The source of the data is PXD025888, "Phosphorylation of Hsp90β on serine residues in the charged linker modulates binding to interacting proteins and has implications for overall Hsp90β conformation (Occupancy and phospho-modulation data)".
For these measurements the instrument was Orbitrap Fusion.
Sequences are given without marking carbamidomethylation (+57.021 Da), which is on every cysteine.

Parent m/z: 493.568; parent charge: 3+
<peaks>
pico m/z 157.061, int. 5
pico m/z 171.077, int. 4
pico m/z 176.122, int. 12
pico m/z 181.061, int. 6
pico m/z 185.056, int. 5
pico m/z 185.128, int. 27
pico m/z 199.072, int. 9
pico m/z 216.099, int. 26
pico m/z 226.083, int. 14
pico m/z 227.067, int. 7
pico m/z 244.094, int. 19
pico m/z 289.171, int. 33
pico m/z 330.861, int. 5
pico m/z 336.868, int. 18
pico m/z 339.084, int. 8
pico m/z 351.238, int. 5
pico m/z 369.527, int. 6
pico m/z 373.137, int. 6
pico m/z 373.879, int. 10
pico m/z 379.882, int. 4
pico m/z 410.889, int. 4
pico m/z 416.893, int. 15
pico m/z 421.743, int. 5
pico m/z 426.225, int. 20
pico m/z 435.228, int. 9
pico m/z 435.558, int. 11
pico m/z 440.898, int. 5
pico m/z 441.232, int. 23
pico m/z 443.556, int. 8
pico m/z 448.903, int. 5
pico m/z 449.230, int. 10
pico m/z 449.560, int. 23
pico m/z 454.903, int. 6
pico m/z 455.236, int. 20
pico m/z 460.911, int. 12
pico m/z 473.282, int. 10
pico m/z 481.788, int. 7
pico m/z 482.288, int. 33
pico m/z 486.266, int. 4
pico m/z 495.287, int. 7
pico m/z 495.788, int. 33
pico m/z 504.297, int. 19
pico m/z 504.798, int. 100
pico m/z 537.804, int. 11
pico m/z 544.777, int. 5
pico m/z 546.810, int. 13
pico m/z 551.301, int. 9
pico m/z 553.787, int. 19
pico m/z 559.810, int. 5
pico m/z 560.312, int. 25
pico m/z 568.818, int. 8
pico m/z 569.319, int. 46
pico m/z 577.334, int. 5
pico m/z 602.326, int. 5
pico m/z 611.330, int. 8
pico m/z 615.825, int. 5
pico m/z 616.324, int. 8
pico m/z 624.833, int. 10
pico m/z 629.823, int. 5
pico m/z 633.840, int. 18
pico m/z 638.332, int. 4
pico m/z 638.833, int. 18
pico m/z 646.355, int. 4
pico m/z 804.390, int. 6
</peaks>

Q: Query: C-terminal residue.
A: R, that is, arginine.

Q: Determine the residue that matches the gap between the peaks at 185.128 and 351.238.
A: The interval measures 166.110 and matches arginine (R) with a heavy SILAC label, residue mass 166.109.

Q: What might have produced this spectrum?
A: NEEPVR[+10.0083]S[+79.9663]PER[+10.0083]R[+10.0083], 99%

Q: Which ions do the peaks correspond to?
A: {"185.128": "y1 +R[+10.0083]", "351.238": "y2 +R[+10.0083]", "176.122": "y2^2+", "577.334": "y4 +PE", "289.171": "y4^2+", "553.787": "y8^2+", "369.527": "y8^3+", "244.094": "b2 +NE", "373.137": "b3 +E", "560.312": "y4-NH3", "646.355": "y5-H3PO4", "504.798": "y8-H3PO4^2+", "544.777": "y8-H2O^2+", "569.319": "y9-H3PO4^2+", "633.840": "y10-H3PO4^2+", "226.083": "b2-H2O", "227.067": "b2-NH3", "804.390": "b7-H3PO4", "216.099": "a2", "460.911": "parent-H3PO4^3+"}